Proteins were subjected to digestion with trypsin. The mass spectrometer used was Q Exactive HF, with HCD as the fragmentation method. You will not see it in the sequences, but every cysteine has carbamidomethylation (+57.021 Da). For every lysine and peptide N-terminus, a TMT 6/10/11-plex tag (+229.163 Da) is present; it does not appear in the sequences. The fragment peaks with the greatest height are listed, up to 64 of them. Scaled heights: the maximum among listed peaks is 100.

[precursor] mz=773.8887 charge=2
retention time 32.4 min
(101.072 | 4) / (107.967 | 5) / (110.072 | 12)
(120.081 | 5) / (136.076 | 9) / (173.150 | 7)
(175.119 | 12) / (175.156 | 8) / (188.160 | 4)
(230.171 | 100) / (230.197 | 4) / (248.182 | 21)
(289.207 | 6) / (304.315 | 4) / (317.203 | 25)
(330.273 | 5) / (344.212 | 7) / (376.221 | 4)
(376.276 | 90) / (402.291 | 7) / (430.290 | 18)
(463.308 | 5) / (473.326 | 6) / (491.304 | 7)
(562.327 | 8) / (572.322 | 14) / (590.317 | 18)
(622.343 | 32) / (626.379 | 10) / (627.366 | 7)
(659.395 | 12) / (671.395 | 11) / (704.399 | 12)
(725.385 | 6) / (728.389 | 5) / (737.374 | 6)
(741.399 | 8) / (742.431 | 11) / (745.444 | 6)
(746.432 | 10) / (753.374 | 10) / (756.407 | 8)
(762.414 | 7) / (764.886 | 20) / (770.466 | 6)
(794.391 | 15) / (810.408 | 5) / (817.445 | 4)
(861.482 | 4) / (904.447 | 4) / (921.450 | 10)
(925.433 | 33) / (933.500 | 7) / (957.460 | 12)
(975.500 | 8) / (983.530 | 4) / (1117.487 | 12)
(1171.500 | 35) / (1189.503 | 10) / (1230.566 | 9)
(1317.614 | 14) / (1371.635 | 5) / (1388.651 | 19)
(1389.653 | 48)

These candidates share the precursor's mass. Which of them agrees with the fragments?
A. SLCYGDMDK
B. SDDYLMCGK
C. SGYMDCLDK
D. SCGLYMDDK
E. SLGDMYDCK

A

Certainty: near certain, 99%
Fragment ions: 376.28 = y1, 491.30 = y2, 622.34 = y3, 737.37 = y4, 794.39 = y5, 957.46 = y6, 1117.49 = y7, 1230.57 = y8, 317.20 = b1, 430.29 = b2, 590.32 = b3, 753.37 = b4, 810.41 = b5, 925.43 = b6, 1171.50 = b8, 289.21 = a1, 402.29 = a2, 562.33 = a3, 725.39 = a4, 764.89 = p-18^2+, 136.08 = imm Y, 230.17 = whole tag